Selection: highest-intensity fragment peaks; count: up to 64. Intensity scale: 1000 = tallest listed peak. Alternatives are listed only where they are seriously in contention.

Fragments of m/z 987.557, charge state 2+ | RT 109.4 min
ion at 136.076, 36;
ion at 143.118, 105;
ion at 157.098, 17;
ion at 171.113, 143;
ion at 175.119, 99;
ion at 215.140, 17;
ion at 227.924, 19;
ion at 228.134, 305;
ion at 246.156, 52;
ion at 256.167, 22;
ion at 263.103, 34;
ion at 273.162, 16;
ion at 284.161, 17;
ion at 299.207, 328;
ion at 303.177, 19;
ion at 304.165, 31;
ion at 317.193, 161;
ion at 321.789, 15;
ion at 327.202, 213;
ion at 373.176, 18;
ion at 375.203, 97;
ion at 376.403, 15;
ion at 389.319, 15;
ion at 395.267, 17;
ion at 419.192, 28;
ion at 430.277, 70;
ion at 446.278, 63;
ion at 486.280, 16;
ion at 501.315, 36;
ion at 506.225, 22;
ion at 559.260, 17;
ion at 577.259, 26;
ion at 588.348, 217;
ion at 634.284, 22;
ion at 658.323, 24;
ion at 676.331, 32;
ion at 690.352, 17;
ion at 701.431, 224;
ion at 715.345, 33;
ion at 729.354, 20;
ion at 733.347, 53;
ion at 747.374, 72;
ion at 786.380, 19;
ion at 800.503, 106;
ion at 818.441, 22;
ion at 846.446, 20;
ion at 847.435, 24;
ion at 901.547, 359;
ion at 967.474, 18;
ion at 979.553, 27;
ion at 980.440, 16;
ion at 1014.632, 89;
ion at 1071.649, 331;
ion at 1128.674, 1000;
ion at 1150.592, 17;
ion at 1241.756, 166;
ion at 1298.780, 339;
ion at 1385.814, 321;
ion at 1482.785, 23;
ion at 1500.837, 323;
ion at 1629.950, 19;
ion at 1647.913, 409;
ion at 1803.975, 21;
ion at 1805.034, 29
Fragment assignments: 175.12 (y1 +R); 246.16 (y2 +A); 317.19 (y3 +A); 430.28 (y4 +I); 501.32 (y5 +A); 588.35 (y6 +S); 701.43 (y7 +L); 800.50 (y8 +V); 901.55 (y9 +T); 1014.63 (y10 +L); 1071.65 (y11 +G); 1128.67 (y12 +G); 1241.76 (y13 +L); 1298.78 (y14 +G); 1385.81 (y15 +S); 1500.84 (y16 +D); 1647.91 (y17 +F); 171.11 (b2 +AV); 228.13 (b3 +G); 327.20 (b4 +V); 676.33 (b7 +FDS); 733.35 (b8 +G); 658.32 (b7-H2O); 715.35 (b8-H2O); 143.12 (a2); 299.21 (a4); 157.10 (int. VG); 215.14 (int. LT); 256.17 (int. VGV); 263.10 (int. FD); 304.17 (int. GVF); 419.19 (int. GVFD)
Peptide call: AVGVFDSGLGGLTVLSAIAAR
Posterior probability: 99%
Molecular formula: C88H148N24O27 | Theoretical neutral mass: 1973.0946 Da | Bonds covered: 19 of 20 | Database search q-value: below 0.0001 | Neutral mass: 1973.099 Da | Stretches of unproven order: A1-V2

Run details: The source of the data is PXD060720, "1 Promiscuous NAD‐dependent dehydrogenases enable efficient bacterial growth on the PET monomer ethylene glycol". The biological material was derived from Paracoccus denitrificans SD1. The sample: material: cells. Proteolysis was carried out with trypsin. Fragmentation by HCD; spectra measured on Orbitrap Exploris 480.